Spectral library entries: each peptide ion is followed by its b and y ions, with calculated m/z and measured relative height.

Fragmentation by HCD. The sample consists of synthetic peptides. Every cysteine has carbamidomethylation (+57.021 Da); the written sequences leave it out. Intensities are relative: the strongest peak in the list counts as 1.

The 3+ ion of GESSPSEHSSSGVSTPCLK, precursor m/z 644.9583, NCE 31
147.113(0.15) [y1]
187.071(0.16) [b2]
274.103(0.12) [b3]
361.135(0.12) [b4]
517.280(0.41) [y4]
565.223(0.04) [b12 2+]
618.328(0.10) [y5]
630.306(0.20) [y12 2+]
705.360(0.37) [y6]
738.343(0.11) [y14 2+]
786.870(1.00) [y15 2+]
804.428(0.07) [y7]
830.386(0.23) [y16 2+]
861.450(0.11) [y8]
948.482(0.09) [y9]
1035.514(0.08) [y10]
1122.546(0.10) [y11]
1129.439(0.06) [b12]

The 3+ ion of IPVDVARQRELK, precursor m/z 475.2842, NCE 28
147.113(0.01) [y1]
211.144(0.02) [b2]
260.197(0.01) [y2]
310.213(0.01) [b3]
425.239(0.01) [b4]
450.772(0.01) [y7 2+]
500.307(0.05) [y8 2+]
557.820(0.13) [y9 2+]
582.828(0.01) [b10 2+]
607.354(0.27) [y10 2+]
639.370(0.01) [b11 2+]
655.881(1.00) [y11 2+]
673.399(0.01) [y5]

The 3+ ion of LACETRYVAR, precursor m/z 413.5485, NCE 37
175.119(0.86) [y1]
185.128(0.12) [b2]
246.156(0.20) [y2]
332.698(0.05) [y5 2+]
345.224(0.18) [y3]
383.222(0.58) [y6 2+]
447.743(0.12) [y7 2+]
508.288(0.47) [y4]
527.759(0.65) [y8 2+]
563.277(1.00) [y9 2+]
664.389(0.01) [y5]

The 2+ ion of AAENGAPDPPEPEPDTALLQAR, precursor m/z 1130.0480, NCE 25
246.156(0.03) [y2]
374.215(0.08) [y3]
487.299(0.04) [y4]
514.226(0.16) [b6]
726.305(0.09) [b8]
767.399(1.00) [y14 2+]
873.439(0.80) [y16 2+]
908.957(0.05) [y17 2+]
937.468(0.04) [y18 2+]
984.547(0.10) [y9]
1049.453(0.03) [b11]
1210.643(0.25) [y11]
1339.685(0.03) [y12]
1436.738(0.03) [y13]
1533.791(0.63) [y14]
1745.870(0.24) [y16]

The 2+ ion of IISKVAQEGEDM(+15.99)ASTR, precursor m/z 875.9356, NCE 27
175.119(0.07) [y1]
227.175(0.14) [b2]
363.199(0.06) [y3]
434.236(0.07) [y4]
442.302(0.25) [b4]
541.371(0.58) [b5]
581.271(0.22) [y5]
612.408(0.28) [b6]
696.298(0.07) [y6]
719.336(0.32) [y13 2+]
740.466(0.15) [b7]
762.852(1.00) [y14 2+]
819.394(0.11) [y15 2+]
869.509(0.20) [b8]
882.362(0.46) [y8]
1011.405(0.35) [y9]
1055.573(0.07) [b10]
1139.463(0.34) [y10]
1170.600(0.06) [b11]
1210.500(0.99) [y11]
1309.569(0.48) [y12]
1524.696(0.15) [y14]

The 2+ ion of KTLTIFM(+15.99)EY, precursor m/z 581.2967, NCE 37
182.081(1.00) [y1]
230.150(0.11) [b2]
311.124(0.05) [y2]
343.234(0.14) [b3]
352.721(0.02) [b6 2+]
444.282(0.16) [b4]
458.159(0.17) [y3]
557.366(0.63) [b5]
605.228(0.05) [y4]
704.434(0.57) [b6]
851.470(0.09) [b7]
980.512(0.04) [b8]

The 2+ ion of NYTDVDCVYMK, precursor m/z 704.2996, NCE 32
147.113(0.44) [y1]
278.114(0.37) [b2]
278.153(0.22) [y2]
441.217(0.70) [y3]
700.316(0.35) [y5]
815.343(0.55) [y6]
914.411(0.43) [y7]
1029.438(0.63) [y8]
1130.486(1.00) [y9]

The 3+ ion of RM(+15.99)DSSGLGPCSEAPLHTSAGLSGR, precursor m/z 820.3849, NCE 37
175.119(0.19) [y1]
232.140(0.09) [y2]
443.230(0.35) [y9 2+]
489.278(0.10) [y5]
548.299(0.15) [y11 2+]
583.817(0.16) [y12 2+]
647.347(0.45) [y7]
650.256(0.16) [b6]
748.395(0.65) [y8]
763.340(0.32) [b7]
820.362(1.00) [b8]
885.454(0.43) [y9]
998.538(0.17) [y10]
1095.591(0.78) [y11]
1166.628(0.16) [y12]
1382.702(0.11) [y14]

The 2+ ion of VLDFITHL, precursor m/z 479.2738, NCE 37
132.102(0.23) [y1]
213.160(0.18) [b2]
269.161(1.00) [y2]
328.187(0.07) [b3]
370.208(0.59) [y3]
483.293(0.08) [y4]
630.361(0.13) [y5]
745.388(0.23) [y6]

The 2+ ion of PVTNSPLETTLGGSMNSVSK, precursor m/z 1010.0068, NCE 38
147.113(0.25) [y1]
197.128(0.96) [b2]
234.145(0.61) [y2]
298.176(0.83) [b3]
333.213(0.27) [y3]
412.219(0.33) [b4]
420.245(0.25) [y4]
499.251(0.39) [b5]
534.288(0.15) [y5]
665.329(0.12) [y6]
752.361(0.25) [y7]
809.382(0.41) [y8]
838.430(0.10) [b8]
866.404(1.00) [y9]
961.480(0.09) [y19 2+]
979.488(0.26) [y10]
1080.535(0.15) [y11]
1181.583(0.34) [y12]
1310.626(0.11) [y13]

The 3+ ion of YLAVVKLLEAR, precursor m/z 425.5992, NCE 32
175.119(0.13) [y1]
246.156(0.37) [y2]
277.155(0.19) [b2]
348.192(0.06) [b3]
365.235(0.32) [y6 2+]
375.199(0.19) [y3]
414.769(0.19) [y7 2+]
447.260(0.02) [b4]
464.303(0.10) [y8 2+]
488.283(0.54) [y4]
499.821(0.38) [y9 2+]
556.364(0.10) [y10 2+]
601.367(1.00) [y5]
729.462(0.67) [y6]
828.530(0.43) [y7]
927.599(0.05) [y8]
998.636(0.01) [y9]

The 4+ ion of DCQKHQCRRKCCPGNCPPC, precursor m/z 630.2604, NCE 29
179.048(0.14) [y1]
276.065(0.04) [b2]
276.101(0.54) [y2]
373.154(0.66) [y3]
624.605(0.06) [b14 3+]
662.619(0.25) [b15 3+]
662.941(0.28) [y15 3+]
715.962(1.00) [b16 3+]
748.313(0.29) [b17 3+]
748.326(0.29) [y17 3+]
780.664(0.06) [b18 3+]
993.425(0.06) [b15 2+]
993.908(0.05) [y15 2+]